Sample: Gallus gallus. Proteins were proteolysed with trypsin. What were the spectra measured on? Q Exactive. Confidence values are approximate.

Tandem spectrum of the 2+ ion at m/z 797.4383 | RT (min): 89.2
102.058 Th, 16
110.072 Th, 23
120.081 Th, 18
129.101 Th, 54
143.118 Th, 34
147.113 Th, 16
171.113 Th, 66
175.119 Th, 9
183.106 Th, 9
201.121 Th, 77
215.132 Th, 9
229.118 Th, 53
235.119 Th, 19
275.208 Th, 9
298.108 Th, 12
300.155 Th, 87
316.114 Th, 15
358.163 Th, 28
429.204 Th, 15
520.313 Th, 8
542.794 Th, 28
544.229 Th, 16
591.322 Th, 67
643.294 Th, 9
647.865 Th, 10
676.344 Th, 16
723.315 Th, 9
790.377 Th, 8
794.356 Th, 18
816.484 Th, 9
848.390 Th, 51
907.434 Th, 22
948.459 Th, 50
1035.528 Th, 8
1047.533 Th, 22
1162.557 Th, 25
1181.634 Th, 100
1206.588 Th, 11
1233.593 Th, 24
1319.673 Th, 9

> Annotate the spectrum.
[(110.072, "immonium H"), (129.101, "y1-H2O"), (143.118, "a2"), (147.113, "y1"), (171.113, "b2"), (229.118, "VE internal"), (235.119, "PH internal"), (275.208, "y2"), (300.155, "b3"), (358.163, "DIE internal"), (542.794, "y9 2+"), (591.322, "y10 2+"), (647.865, "y11 2+"), (723.315, "PHMDIE internal"), (816.484, "y7"), (1181.634, "y10"), (1206.588, "b11"), (1319.673, "b12")]

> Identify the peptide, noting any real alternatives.
AVEIPHMDIEALKK - 0.99

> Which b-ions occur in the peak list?
b2, b3, b11 and b12.

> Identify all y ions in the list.
y1, y2, y7, y9, y10 and y11.